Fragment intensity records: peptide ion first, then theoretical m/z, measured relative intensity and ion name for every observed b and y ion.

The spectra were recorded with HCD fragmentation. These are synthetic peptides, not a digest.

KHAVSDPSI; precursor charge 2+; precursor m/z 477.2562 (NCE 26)
<110.071, 1> "immonium H",
<132.102, 41> "y1",
<219.134, 20> "y2",
<266.161, 15> "b2",
<316.187, 97> "y3",
<319.666, 7> "b6²⁺",
<337.198, 11> "b3",
<368.193, 36> "b7²⁺",
<411.709, 71> "b8²⁺",
<431.214, 8> "y4",
<436.267, 24> "b4",
<518.246, 5> "y5",
<523.299, 11> "b5",
<617.314, 7> "y6",
<638.326, 100> "b6",
<688.351, 5> "y7",
<735.378, 10> "b7",
<822.410, 74> "b8",
<825.410, 2> "y8"

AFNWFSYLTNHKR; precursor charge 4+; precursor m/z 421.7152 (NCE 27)
<175.119, 8> "y1",
<219.113, 12> "b2",
<277.662, 1> "y4²⁺",
<303.214, 5> "y2",
<311.175, 3> "y7³⁺",
<328.185, 20> "y5²⁺",
<333.156, 17> "b3",
<384.727, 57> "y6²⁺",
<440.273, 8> "y3",
<466.259, 44> "y7²⁺",
<509.775, 100> "y8²⁺",
<519.235, 7> "b4",
<554.316, 15> "y4",
<583.309, 13> "y9²⁺",
<655.363, 37> "y5",
<666.303, 3> "b5",
<676.349, 3> "y10²⁺",
<768.448, 20> "y6"

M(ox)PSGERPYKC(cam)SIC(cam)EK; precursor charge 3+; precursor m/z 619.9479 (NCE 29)
<147.113, 13> "y1",
<245.095, 23> "b2",
<276.155, 8> "y2",
<332.127, 5> "b3",
<436.186, 15> "y3",
<549.270, 5> "y4",
<592.776, 5> "y9²⁺",
<611.771, 3> "b10²⁺",
<636.302, 10> "y5",
<670.826, 8> "y10²⁺",
<735.347, 8> "y11²⁺",
<763.858, 49> "y12²⁺",
<796.333, 18> "y6",
<807.374, 100> "y13²⁺",
<855.901, 92> "y14²⁺",
<924.428, 3> "y7"

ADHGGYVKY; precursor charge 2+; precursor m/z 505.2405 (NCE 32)
<182.081, 22> "y1",
<187.071, 3> "b2",
<310.176, 41> "y2",
<324.130, 26> "b3",
<381.152, 11> "b4",
<409.245, 3> "y3",
<412.208, 18> "y7²⁺",
<414.704, 4> "b8²⁺",
<438.173, 23> "b5",
<469.722, 6> "y8²⁺",
<601.237, 100> "b6",
<686.351, 16> "y6",
<700.305, 60> "b7",
<823.410, 4> "y7",
<828.400, 5> "b8"

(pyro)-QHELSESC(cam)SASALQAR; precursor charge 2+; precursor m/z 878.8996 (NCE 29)
<175.119, 12> "y1",
<246.156, 10> "y2",
<249.098, 53> "b2",
<374.215, 13> "y3",
<378.141, 100> "b3",
<487.299, 7> "y4",
<491.225, 40> "b4",
<558.336, 10> "y5",
<578.257, 12> "b5",
<645.368, 18> "y6",
<707.299, 6> "b6",
<716.405, 10> "y7",
<803.437, 15> "y8",
<963.468, 14> "y9",
<1050.500, 23> "y10",
<1179.542, 16> "y11",
<1266.574, 19> "y12"

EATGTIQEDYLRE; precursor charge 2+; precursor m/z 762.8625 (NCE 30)
<148.060, 20> "y1",
<201.087, 22> "b2",
<302.135, 5> "b3",
<304.162, 22> "y2",
<359.156, 5> "b4",
<417.246, 12> "y3",
<580.309, 22> "y4",
<662.823, 12> "y11²⁺",
<689.336, 5> "b12²⁺",
<695.336, 32> "y5",
<824.378, 52> "y6",
<952.437, 100> "y7",
<1065.521, 50> "y8",
<1166.569, 15> "y9",
<1223.590, 27> "y10",
<1324.638, 15> "y11"

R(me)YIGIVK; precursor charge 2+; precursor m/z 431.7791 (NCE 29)
<147.113, 54> "y1",
<246.181, 26> "y2",
<252.650, 1> "b4²⁺",
<334.187, 1> "b2",
<447.271, 2> "b3",
<504.293, 43> "b4",
<529.371, 1> "y5",
<617.377, 100> "b5",
<692.434, 2> "y6",
<716.445, 48> "b6"

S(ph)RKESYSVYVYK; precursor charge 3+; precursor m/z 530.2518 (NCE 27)
<147.113, 38> "y1",
<286.658, 8> "y4²⁺",
<291.126, 4> "b4²⁺",
<310.176, 50> "y2",
<336.192, 7> "y5²⁺",
<379.708, 8> "y6²⁺",
<409.245, 20> "y3",
<416.173, 4> "b6²⁺",
<459.689, 4> "b7²⁺",
<461.239, 6> "y7²⁺",
<509.224, 6> "b8²⁺",
<572.308, 83> "y4",
<590.755, 13> "b9²⁺",
<640.290, 7> "b10²⁺",
<671.376, 44> "y5",
<758.408, 100> "y6",
<921.472, 17> "y7",
<1008.504, 6> "y8"

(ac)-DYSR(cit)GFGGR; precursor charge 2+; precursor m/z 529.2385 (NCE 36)
<175.119, 6> "y1",
<232.140, 4> "y2",
<289.162, 18> "y3",
<321.108, 16> "b2",
<408.140, 2> "b3",
<436.230, 13> "y4",
<493.252, 100> "y5",
<650.337, 8> "y6",
<737.369, 11> "y7"